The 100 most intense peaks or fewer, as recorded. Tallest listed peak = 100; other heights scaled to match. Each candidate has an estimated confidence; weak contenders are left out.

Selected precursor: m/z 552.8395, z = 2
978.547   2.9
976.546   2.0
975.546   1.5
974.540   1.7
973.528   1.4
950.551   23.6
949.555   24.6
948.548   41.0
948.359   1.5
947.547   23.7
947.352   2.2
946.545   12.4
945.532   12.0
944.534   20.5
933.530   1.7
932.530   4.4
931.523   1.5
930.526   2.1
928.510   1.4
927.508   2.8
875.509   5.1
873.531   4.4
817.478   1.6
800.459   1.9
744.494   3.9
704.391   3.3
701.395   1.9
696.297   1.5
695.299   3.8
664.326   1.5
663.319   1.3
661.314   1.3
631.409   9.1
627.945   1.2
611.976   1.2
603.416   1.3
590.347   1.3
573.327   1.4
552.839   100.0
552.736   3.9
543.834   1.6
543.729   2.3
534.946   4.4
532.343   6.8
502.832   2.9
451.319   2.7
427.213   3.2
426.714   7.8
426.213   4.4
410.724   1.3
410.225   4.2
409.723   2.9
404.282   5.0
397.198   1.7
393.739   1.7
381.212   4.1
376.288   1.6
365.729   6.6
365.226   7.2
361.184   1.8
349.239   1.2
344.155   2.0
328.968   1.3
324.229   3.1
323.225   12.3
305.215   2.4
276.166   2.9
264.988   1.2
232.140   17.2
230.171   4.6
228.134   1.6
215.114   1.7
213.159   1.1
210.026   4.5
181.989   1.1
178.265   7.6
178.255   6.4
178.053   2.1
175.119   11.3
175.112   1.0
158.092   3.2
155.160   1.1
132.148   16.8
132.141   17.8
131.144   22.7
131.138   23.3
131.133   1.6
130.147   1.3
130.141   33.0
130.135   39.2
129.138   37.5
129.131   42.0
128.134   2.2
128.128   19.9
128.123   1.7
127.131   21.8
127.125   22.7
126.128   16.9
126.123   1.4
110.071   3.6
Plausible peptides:
1. [TMTpro]-VQVIEGR [99%]
Mods: a TMTpro tag on the N-terminus | Matched intensity: 60% | Bond coverage: 6 of 6 | From protein: Dysferlin (Dysf, Q9ESD7) | Protein positions: 226-232 | Neutral mass: 1103.664 Da | Stretches of unproven order: none
Assigned peaks:
mz,ion
126.123,reporter
126.128,reporter
127.125,reporter
127.131,reporter
128.123,reporter
128.128,reporter
128.134,reporter
129.131,reporter
129.138,reporter
130.135,reporter
130.141,reporter
130.147,reporter
131.133,reporter
131.138,reporter
131.144,reporter
132.141,reporter
132.148,reporter
158.092,y1-NH3
175.119,y1
215.114,y2-NH3
232.140,y2
305.215,intact tag
344.155,y3-NH3
361.184,y3
376.288,a1
404.282,b1
532.343,b2
543.834,prec-H2O 2+
552.839,prec 2+
603.416,a3
631.409,b3
701.395,y6
744.494,b4
873.531,b5

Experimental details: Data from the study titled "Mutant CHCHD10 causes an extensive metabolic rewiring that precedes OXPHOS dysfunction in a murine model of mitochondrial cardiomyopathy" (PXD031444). Source organism: Mus musculus. Recorded for this sample: material: heart. Proteolysis: trypsin. MS2 spectra: HCD, acquired on Orbitrap Fusion Lumos.